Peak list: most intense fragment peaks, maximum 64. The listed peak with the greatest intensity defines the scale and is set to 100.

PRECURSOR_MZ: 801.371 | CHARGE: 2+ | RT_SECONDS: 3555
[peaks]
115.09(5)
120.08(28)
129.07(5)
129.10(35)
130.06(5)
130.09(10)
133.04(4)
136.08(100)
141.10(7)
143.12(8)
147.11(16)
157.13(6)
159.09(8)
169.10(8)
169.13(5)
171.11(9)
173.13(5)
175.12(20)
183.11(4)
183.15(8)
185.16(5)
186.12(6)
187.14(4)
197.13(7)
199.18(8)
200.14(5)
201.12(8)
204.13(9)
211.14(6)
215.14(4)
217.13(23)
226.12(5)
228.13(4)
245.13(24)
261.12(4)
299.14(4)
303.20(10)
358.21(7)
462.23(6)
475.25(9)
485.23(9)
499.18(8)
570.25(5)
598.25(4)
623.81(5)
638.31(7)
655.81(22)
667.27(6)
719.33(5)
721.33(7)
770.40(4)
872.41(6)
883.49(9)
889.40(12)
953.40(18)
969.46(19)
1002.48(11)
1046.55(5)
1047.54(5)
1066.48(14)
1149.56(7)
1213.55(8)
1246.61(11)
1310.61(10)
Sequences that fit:
#1 GAYPFLSM[+15.9949]EQWEK (high)
Formula: C74H104N16O22S
Calculated mass: 1600.7232 Da
Explained intensity: 50%
Labelled peaks: [(136.08, "immonium Y"), (129.10, "y1-H2O+"), (120.08, "immonium F"), (655.81, "y10++"), (953.40, "y7+"), (147.11, "y1+"), (1066.48, "y8+"), (889.40, "y7-CH4SO+"), (1002.48, "y8-CH4SO+"), (1246.61, "y10-CH4SO+"), (1310.61, "y10+"), (130.09, "y1-NH3+"), (1213.55, "y9+"), (159.09, "immonium W"), (358.21, "int PFL"), (1149.56, "y9-CH4SO+"), (462.23, "y3+"), (719.33, "y5+"), (129.07, "b2+"), (623.81, "y10-CH4SO++")]

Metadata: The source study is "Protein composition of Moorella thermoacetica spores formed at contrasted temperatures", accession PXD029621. This one is from Moorella thermoacetica ATCC 39073. Conditions of this sample: strain: ATCC 39073; material: spores; treatment: sporulation at 55 °C; medium: meat liver agar; extract: total spore protein extract. Digested with trypsin. The instrument was Exactive Plus, and the fragmentation method was HCD.